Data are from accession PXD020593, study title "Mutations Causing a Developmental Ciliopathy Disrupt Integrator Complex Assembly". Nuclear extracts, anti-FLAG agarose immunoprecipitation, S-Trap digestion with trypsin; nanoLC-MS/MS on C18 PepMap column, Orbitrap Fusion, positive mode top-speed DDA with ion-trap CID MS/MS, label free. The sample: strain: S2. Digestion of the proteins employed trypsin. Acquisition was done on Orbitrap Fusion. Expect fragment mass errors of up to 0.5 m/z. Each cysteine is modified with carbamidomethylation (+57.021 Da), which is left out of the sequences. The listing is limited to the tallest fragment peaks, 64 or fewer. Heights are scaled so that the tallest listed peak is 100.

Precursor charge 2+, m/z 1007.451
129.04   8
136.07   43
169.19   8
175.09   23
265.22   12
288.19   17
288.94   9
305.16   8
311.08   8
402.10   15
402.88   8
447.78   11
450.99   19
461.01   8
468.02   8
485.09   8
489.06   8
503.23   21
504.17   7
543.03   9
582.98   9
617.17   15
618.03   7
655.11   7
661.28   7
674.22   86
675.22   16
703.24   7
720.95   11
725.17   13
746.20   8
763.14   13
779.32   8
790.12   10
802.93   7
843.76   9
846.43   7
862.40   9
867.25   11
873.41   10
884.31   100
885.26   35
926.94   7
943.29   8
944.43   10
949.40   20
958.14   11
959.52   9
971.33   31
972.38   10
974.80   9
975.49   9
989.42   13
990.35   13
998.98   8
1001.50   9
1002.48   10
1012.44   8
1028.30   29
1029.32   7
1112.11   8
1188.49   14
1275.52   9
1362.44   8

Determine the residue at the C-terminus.
Residue: arginine (R).

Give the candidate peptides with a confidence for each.
ADYTNSSSCGSPIGNTNIR
How sure: very strong
Runners-up: nothing close

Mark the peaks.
[(175.09, "y1 +R"), (288.19, "y2 +I"), (402.10, "y3 +N"), (503.23, "y4 +T"), (617.17, "y5 +N"), (674.22, "y6 +G"), (884.31, "y8 +PI"), (971.33, "y9 +S"), (1028.30, "y10 +G"), (1188.49, "y11 +C"), (1275.52, "y12 +S"), (1362.44, "y13 +S"), (725.17, "y14^2 +S"), (450.99, "b4"), (485.09, "y4-H2O"), (867.25, "y8-NH3"), (720.95, "b7-H2O"), (1112.11, "b11-H2O"), (136.07, "Y immonium"), (504.17, "y4 13C"), (618.03, "y5 13C"), (675.22, "y6 13C"), (885.26, "y8 13C"), (972.38, "y9 13C"), (1029.32, "y10 13C")]

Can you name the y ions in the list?
y1, y2, y3, y4, y5, y6, y8, y9, y10, y11, y12, y13 and y14.